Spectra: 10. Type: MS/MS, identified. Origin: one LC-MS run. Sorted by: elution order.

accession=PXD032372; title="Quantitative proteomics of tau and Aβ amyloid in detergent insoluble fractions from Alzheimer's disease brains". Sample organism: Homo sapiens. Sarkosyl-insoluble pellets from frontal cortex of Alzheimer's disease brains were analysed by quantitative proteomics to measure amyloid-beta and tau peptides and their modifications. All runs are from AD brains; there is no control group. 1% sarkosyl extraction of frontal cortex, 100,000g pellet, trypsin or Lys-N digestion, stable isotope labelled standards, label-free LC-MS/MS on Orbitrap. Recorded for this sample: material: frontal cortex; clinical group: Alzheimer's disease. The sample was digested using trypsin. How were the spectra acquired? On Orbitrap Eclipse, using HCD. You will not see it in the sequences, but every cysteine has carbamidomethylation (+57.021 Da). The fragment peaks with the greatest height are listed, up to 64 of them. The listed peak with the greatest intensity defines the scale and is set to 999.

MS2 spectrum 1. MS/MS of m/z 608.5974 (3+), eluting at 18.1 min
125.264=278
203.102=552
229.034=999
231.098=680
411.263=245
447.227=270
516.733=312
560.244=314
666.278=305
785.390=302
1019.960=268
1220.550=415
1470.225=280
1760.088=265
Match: TEASSQTSSCSGHVETR (90%)
Matched peaks: 231.098: b2, 203.102: a2, 1220.550: y11, 560.244: y10²⁺, 516.733: y9²⁺, 666.278: y12-NH3²⁺, 785.390: y7

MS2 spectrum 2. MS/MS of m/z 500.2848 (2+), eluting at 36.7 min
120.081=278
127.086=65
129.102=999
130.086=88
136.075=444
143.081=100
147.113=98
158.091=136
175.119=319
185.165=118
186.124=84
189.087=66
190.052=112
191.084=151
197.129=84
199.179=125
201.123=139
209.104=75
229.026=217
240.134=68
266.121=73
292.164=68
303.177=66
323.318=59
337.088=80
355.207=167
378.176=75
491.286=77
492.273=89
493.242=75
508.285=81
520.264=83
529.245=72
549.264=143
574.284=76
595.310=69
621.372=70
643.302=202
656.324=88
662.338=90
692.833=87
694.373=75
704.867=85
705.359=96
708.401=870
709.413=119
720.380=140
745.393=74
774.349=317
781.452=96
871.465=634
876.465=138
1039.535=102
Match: KYSIIYGR (99%)
Matched peaks: 708.401: y6, 871.465: y7, 136.075: imm. Y, 175.119: y1, 158.091: y1-NH3, 508.285: y4, 378.176: y3-NH3, 621.372: y5, 292.164: b2

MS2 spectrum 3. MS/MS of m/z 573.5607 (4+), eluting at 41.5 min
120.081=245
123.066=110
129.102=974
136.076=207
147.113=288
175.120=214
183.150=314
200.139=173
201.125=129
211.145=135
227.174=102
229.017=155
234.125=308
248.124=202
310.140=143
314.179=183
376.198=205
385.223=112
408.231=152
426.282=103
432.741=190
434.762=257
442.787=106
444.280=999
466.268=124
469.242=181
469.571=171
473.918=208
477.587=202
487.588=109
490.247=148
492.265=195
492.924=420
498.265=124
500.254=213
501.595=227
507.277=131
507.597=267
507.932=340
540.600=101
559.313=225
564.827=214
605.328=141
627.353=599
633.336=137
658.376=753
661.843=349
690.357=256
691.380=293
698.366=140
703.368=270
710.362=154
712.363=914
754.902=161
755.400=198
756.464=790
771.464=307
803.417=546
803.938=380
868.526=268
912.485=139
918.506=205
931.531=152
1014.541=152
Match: LRDDKQEKPPDTPIVDPTVK (99%)
Matched peaks: 444.280: y4, 129.102: y1-H2O, 712.363: b12²⁺, 658.376: y6, 661.843: b11²⁺, 507.932: b13³⁺ M+1, 771.464: y7, 147.113: y1, 703.368: b12-H2O²⁺, 868.526: y8, 507.597: b13³⁺, 434.762: y8²⁺, 559.313: y5, 500.254: b4, 1014.541: b18-H2O²⁺, 310.140: internal PPD, 507.277: b8²⁺, 498.265: b8-H2O²⁺, 385.223: b3

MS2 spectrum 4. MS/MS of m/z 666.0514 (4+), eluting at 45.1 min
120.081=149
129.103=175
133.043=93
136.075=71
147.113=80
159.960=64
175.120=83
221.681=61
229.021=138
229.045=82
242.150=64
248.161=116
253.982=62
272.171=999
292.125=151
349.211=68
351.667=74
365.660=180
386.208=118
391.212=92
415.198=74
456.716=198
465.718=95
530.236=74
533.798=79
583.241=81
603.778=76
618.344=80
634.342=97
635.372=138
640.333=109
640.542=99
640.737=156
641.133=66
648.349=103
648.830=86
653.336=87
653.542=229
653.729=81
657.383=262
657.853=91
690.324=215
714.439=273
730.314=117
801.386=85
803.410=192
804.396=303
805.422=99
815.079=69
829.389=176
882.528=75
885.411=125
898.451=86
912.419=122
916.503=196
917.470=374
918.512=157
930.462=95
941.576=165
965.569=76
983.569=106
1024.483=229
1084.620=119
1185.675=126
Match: RCHEFVTFECPGAGKGPQTDDPR (90%)
Matched peaks: 272.171: y2, 456.716: b7-H2O²⁺, 365.660: b5²⁺, 829.389: b6, 292.125: b4²⁺, 120.081: imm. F, 885.411: y8, 912.419: b7-H2O, 730.314: b5, 465.718: b7²⁺, 133.043: imm. C(cam), 801.386: a6, 175.120: y1, 583.241: b4, 603.778: b9²⁺, 415.198: b6²⁺
Likely interfering peptide: FSRPLLPATTTK/2 at m/z 666.39, with 147.113: y1, 248.161: y2, 349.211: y3, 391.212: b3, 714.439: b6, 882.528: b8, 941.576: y9, 983.569: b9, 1084.620: b10, 1185.675: b11

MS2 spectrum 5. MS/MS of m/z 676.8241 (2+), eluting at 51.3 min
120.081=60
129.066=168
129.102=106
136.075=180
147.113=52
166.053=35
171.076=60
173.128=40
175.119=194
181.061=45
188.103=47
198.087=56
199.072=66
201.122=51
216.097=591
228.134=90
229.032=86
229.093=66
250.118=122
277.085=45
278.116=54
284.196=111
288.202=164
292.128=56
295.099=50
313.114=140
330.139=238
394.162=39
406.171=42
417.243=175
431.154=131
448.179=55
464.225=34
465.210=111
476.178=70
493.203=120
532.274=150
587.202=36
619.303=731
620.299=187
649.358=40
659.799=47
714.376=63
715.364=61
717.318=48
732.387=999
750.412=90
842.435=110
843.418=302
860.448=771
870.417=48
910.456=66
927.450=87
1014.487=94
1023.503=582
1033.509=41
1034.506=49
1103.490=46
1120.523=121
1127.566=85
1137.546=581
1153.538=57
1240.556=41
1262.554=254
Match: TNNYQLSDELR (99%)
Matched peaks: 732.387: y6, 860.448: y7, 619.303: y5, 216.097: b2, 1023.503: y8, 1137.546: y9, 843.418: y7-NH3, 330.139: b3, 175.119: y1, 136.075: imm. Y, 417.243: y3, 288.202: y2, 532.274: y4, 313.114: b3-NH3, 1120.523: y9-NH3, 493.203: b4, 465.210: a4, 842.435: y7-H2O, 476.178: b4-NH3, 229.093: internal NN, 199.072: b2-NH3, 714.376: y6-H2O, 715.364: y6-NH3, 198.087: b2-H2O, 292.128: internal YQ, 201.122: internal LS, 717.318: b6-NH3, 188.103: a2, 406.171: internal NYQ, 173.128: internal LS-CO

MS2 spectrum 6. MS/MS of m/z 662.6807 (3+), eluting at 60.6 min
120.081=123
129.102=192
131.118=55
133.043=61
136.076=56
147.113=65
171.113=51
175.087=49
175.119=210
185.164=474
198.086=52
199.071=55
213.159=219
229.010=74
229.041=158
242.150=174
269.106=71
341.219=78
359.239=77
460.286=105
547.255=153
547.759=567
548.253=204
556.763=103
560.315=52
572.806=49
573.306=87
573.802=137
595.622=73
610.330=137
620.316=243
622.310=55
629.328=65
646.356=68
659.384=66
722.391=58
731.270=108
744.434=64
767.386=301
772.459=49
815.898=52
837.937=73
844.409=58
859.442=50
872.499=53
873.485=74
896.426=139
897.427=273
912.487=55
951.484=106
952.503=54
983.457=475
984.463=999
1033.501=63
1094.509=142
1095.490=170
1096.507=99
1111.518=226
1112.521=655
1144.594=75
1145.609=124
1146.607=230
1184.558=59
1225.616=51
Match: TPLTQGLELCVQNEQKK (90%)
Matched peaks: 1146.607: y9, 129.102: y1-H2O, 573.802: y9²⁺, 873.485: y7, 837.937: y14²⁺, 646.356: y5, 147.113: y1, 629.328: y5-NH3, 1033.501: y8, 133.043: imm. C(cam), 171.113: a2

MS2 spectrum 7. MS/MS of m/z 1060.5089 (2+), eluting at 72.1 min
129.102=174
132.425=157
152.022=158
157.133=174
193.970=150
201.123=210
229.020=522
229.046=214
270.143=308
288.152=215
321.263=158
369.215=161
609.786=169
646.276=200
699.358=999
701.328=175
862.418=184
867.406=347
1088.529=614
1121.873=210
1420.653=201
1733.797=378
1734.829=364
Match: TVSVPSEGQFPEYPPEGATK (90%)
Matched peaks: 699.358: y7, 1088.529: y10, 1733.797: y16, 867.406: y16²⁺, 270.143: b3-H2O, 288.152: b3, 201.123: b2, 1420.653: y13, 646.276: internal PSEGQF, 862.418: y8, 129.102: y1-H2O, 609.786: y11-NH3²⁺, 369.215: b4-H2O

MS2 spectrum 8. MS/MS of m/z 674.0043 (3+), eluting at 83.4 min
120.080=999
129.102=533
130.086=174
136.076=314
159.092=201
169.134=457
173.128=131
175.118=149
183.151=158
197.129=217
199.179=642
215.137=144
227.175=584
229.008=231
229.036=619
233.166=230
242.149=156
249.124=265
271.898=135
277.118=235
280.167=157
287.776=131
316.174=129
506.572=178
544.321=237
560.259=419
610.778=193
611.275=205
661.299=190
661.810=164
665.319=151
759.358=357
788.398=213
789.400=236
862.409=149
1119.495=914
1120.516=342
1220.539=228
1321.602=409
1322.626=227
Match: LLFEPVTTPCGHTFCLK (90%)
Matched peaks: 120.080: imm. F, 1119.495: y9, 199.179: a2, 227.175: b2, 129.102: y1-H2O, 169.134: internal PV-CO, 560.259: y9²⁺, 1321.602: y11, 759.358: y13²⁺, 249.124: internal TF, 277.118: internal FE, 1220.539: y10, 197.129: internal PV, 611.275: y10²⁺ M+1, 610.778: y10²⁺, 661.299: y11²⁺, 130.086: y1-NH3, 862.409: y7

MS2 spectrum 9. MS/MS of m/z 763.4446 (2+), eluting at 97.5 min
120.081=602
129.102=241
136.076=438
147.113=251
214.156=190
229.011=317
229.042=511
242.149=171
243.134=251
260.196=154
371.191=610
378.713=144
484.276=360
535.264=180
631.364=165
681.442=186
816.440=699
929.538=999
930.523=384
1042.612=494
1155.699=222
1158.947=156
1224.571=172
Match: LEQLILGQLEELK (99%)
Matched peaks: 929.538: y8, 816.440: y7, 371.191: b3, 1042.612: y9, 484.276: b4, 243.134: b2, 147.113: y1, 129.102: y1-H2O, 1155.699: y10, 214.156: internal QL-CO, 242.149: internal QL, 631.364: y5, 260.196: y2

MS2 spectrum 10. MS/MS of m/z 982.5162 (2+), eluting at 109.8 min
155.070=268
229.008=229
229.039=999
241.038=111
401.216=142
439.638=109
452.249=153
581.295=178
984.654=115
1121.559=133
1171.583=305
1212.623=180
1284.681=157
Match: [-17.0265]-QQLVEVIGQLEETLPER (90%)
Matched peaks: 1171.583: y10, 581.295: b5, 1284.681: y11, 452.249: b4, 401.216: y3